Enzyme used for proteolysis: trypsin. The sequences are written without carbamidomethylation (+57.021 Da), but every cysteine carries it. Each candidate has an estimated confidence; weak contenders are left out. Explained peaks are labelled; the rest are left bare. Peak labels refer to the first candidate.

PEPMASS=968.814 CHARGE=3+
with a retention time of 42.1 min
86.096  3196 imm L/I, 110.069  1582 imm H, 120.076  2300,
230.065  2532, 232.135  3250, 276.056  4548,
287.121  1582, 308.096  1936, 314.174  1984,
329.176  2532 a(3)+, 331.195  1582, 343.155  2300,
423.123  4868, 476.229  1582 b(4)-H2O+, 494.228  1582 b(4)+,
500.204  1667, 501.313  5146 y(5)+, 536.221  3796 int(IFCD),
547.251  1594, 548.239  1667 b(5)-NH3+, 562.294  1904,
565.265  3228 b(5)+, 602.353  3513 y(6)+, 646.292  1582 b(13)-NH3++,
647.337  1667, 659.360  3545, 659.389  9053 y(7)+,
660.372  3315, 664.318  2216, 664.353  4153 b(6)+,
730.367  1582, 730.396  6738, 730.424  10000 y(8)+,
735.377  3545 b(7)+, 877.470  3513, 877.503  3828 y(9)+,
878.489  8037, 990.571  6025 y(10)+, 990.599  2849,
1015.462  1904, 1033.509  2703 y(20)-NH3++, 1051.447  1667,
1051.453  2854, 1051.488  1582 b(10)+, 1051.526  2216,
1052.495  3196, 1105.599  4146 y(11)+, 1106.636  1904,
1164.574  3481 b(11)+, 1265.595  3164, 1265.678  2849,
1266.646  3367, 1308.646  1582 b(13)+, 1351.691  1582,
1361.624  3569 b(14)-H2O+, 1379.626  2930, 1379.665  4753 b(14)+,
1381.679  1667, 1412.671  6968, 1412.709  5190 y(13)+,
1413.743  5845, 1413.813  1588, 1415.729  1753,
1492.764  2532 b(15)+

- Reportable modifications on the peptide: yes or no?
  No reportable modification.

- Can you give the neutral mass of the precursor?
  Result 2903.420 Da; calc: (m/z − 1.00728) × 3.

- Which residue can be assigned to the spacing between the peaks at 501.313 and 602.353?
  The residue matching the gap of 101.040 is threonine (T), residue mass 101.048.

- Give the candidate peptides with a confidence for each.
  1. ENIHAVASNDLSGAIFCDLFAGTGIVGR - 99%

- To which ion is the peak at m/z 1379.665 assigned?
  The peak at m/z 1379.665 comes from b(14)+, that is, the first 14 residues (ENIHAVASNDLSGA), charge 1+.

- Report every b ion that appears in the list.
  b4, b5, b6, b7, b10, b11, b13, b14 and b15.

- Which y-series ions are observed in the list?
  y5, y6, y7, y8, y9, y10, y11 and y13.